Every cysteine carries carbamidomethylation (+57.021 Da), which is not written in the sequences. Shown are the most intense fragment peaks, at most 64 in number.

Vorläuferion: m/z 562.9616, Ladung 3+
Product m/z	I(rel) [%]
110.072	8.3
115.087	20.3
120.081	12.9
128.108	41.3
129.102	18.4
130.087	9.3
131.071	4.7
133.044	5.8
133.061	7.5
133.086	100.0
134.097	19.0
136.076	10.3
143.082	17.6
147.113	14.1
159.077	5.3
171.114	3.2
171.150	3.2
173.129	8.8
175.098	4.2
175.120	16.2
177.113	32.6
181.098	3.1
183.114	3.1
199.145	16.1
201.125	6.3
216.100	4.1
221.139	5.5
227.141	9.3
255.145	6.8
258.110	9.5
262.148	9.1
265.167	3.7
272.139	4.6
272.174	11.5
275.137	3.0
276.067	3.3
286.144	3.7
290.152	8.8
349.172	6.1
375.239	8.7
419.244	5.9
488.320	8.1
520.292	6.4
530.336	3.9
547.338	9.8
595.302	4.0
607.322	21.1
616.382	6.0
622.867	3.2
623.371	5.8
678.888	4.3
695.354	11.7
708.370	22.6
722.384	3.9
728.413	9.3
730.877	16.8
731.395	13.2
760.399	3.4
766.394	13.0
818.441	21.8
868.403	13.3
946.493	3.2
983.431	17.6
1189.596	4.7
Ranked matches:
1. (ac)-LAASLNEARQELSDK (0.85)
2. another sequence or form (0.15)
Modifications: acetylation on the N-terminus; Elemental formula: C70H119N21O27; Share of listed intensity explained: 23%; Bond coverage: 7 of 14; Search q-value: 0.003; Protein match: Laminin subunit alpha-3 (LAMA3, Q16787); Protein positions: 2111-2125; Order not shown by the fragments: S4-L5, N6-E7, A8-L12, S13-D14
Annotated peaks: 128.108: a1, 129.102: y1-H2O, 730.877: y13(2+), 199.145: a2, 147.113: y1, 766.394: y14(2+), 695.354: y12(2+), 130.087: y1-NH3, 227.141: b2, 349.172: y3, 1189.596: y10, 595.302: y10(2+), 946.493: y8

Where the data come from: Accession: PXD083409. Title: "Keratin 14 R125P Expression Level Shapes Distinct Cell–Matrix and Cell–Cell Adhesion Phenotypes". The sample originates from Homo sapiens. Conditions of this sample: material: integrin adhesion complexes from keratinocytes; time: 72 h culture; extract: DTBP-crosslinked integrin adhesion complex isolation, in-gel trypsin digestion. The enzyme used for digestion was trypsin. MS instrument: Q Exactive HF.